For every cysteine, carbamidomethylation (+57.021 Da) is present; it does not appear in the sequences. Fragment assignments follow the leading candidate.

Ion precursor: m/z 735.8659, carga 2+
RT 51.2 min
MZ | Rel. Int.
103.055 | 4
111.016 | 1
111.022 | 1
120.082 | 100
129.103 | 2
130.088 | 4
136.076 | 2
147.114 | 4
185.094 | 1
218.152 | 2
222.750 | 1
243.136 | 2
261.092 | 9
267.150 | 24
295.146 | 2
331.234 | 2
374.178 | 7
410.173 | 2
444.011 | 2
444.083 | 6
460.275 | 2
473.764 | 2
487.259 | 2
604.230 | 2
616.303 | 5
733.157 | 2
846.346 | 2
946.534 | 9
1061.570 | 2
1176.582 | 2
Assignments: 147.114 = y1 +K; 218.152 = y2 +A; 331.234 = y3 +L; 460.275 = y4 +E; 946.534 = y8; 473.764 = y8++; 1061.570 = y9 +D; 1176.582 = y10 +D; 295.146 = b2 +FF; 410.173 = b3 +D; 129.103 = y1-H2O; 130.088 = y1-NH3; 267.150 = a2; 243.136 = int LE; 261.092 = int P(ox)M(ox); 374.178 = int P(ox)M(ox)L; 487.259 = int P(ox)M(ox)LL; 616.303 = int P(ox)M(ox)LLE; 120.082 = Imm-F
Hits: {"FFDDP(ox)M(ox)LLELAK": 0.70}
Neutral mass: 1469.717 Da

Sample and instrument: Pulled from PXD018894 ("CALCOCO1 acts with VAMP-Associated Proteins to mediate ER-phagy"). The sample derives from Homo sapiens. The sample: strain: Flp-In T-REx HEK293; material: cell lysate; genotype: stable expression of EGFP-CALCOCO1; treatment: bait: EGFP-CALCOCO1; extract: GFP immunoprecipitate. Digestion protease: trypsin. Fragment spectra were generated by HCD and measured on Q Exactive.